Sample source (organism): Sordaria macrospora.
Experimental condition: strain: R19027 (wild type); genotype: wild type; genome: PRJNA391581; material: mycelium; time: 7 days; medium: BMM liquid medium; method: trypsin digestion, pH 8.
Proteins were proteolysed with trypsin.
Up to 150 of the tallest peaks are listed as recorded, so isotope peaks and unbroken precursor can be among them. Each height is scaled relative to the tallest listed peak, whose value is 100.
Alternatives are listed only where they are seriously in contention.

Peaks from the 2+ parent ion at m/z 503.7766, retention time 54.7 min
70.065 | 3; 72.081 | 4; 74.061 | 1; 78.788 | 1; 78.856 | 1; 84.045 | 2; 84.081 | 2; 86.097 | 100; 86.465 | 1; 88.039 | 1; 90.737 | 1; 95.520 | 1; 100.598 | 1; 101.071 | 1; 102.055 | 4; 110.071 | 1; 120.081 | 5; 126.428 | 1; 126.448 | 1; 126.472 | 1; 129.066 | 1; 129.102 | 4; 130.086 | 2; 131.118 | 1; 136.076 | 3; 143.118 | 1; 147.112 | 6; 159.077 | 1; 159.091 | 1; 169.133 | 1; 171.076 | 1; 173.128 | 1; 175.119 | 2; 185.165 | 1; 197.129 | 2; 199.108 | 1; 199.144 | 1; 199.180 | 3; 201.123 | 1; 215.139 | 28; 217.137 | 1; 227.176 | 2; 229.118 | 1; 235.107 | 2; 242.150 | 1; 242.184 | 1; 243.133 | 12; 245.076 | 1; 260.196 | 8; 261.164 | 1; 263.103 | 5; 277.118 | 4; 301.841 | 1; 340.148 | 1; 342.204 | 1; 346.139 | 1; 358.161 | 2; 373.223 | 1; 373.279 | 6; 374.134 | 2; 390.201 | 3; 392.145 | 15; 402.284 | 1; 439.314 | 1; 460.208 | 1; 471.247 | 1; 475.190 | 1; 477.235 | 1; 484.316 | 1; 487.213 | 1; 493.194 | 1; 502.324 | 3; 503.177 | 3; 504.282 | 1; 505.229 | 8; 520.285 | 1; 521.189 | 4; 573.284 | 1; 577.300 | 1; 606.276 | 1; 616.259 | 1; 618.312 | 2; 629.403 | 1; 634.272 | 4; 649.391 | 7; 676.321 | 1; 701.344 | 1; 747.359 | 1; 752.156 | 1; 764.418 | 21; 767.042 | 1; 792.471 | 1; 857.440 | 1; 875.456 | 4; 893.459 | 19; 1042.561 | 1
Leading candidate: IEDFELLK (confidence 0.99)
Calculated mass: 1005.5383 Da
Error: +0.4 ppm
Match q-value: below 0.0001
Source protein: non-specific serine/threonine protein kinase (SMACR_00815, A0A8S8ZXH6)
Taxon: Sordaria macrospora
Observed mass: 1005.539 Da
Order not fixed by the main ion series: F4-E5
Ions assigned: 84.045 (immonium E-H2O); 84.081 (immonium K-NH3); 86.097 (immonium L/I); 88.039 (immonium D); 102.055 (immonium E); 120.081 (immonium F); 129.102 (y1-H2O); 130.086 (y1-NH3); 147.112 (y1); 199.180 (internal-LL-CO); 215.139 (a2); 227.176 (internal-LL); 235.107 (internal-DF-CO); 242.184 (y2-H2O); 243.133 (b2); 245.076 (internal-ED); 260.196 (y2); 263.103 (internal-DF); 277.118 (internal-FE); 340.148 (b3-H2O); 358.161 (b3); 373.279 (y3); 374.134 (internal-EDF-H2O); 390.201 (internal-FEL); 392.145 (internal-EDF); 484.316 (y4-H2O); 487.213 (b4-H2O); 505.229 (internal-DFEL); 521.189 (internal-EDFE); 606.276 (a5); 616.259 (b5-H2O); 634.272 (b5); 649.391 (y5); 747.359 (b6); 764.418 (y6); 875.456 (y7-H2O); 893.459 (y7)